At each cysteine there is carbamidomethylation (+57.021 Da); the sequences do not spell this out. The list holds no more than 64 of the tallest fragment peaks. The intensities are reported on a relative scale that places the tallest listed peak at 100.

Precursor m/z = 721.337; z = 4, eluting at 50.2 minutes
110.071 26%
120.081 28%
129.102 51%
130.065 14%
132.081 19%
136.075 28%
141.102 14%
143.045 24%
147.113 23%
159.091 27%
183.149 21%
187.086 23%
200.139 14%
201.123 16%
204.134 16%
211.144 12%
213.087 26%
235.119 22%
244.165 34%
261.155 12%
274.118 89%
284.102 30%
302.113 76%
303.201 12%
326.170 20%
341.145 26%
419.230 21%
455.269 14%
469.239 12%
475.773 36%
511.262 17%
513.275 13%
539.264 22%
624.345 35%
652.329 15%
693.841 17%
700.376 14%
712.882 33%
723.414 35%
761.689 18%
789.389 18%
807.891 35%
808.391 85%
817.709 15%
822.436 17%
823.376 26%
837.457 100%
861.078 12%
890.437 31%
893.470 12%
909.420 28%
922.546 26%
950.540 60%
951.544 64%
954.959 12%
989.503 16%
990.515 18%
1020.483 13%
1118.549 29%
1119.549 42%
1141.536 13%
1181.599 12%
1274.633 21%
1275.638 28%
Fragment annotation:
mz,ion
110.071,H immonium
129.102,y1-H2O
136.075,Y immonium
147.113,y1
159.091,W immonium
204.134,y2
274.118,a2
284.102,b2-H2O
302.113,b2
303.201,y3
700.376,y6
823.376,y20+++
861.078,y21+++
954.959,y16++
1020.483,y17++
1141.536,y19++
Best match: DWIWNQMHIDEERNDSLPHYVGK (prob. 90%)
Mods: none
Molecular formula: C128H184N36O39S
Calculated mass: 2881.3242 Da
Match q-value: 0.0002
Order taken from the database: D1-W2, N5-Q6, H8-L17, P18-Y20
Probably mixed in: RPQELVNLLSDPDQGVEVTGHFETAK (4+, m/z 720.62): b4 511.262, b5 624.345, b6 723.414, y7 789.389, b7 837.457, y8 890.437, b8 950.540, y9 989.503, y10 1118.549, y12 1274.633

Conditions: The proteins underwent trypsin digestion. Analysis was carried out on Q Exactive HF-X.